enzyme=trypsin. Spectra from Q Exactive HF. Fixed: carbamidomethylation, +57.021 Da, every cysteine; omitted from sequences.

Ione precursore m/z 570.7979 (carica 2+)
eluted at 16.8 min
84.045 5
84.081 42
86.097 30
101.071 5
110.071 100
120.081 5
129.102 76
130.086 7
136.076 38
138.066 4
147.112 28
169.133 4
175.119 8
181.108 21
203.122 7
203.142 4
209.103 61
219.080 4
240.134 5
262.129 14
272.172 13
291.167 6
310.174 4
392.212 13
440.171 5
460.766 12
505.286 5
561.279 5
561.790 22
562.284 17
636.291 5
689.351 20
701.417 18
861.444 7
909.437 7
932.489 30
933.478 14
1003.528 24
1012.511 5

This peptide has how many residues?
Number of residues: 11.

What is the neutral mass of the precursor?
1139.581 Da, from (m/z − 1.00728) × 2.

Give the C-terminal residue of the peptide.
Lysine, i.e. K.

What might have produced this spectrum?
HAACPVLTGSK
Confidence in the match: confident, 99%

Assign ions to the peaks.
147.11 y1; 291.17 y3; 392.21 y4; 701.42 y7; 861.44 y8; 932.49 y9; 1003.53 y10; 209.10 b2; 440.17 b4; 636.29 b6; 129.10 y1-H2O; 130.09 y1-NH3; 262.13 b3-H2O; 181.11 a2; 561.79 prec-H2O²⁺; 562.28 prec-NH3²⁺; 84.08 Imm-K-NH3; 86.10 Imm-L/I; 110.07 Imm-H

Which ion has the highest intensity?
The ion Imm-H accounts for m/z 110.071: the immonium ion of histidine.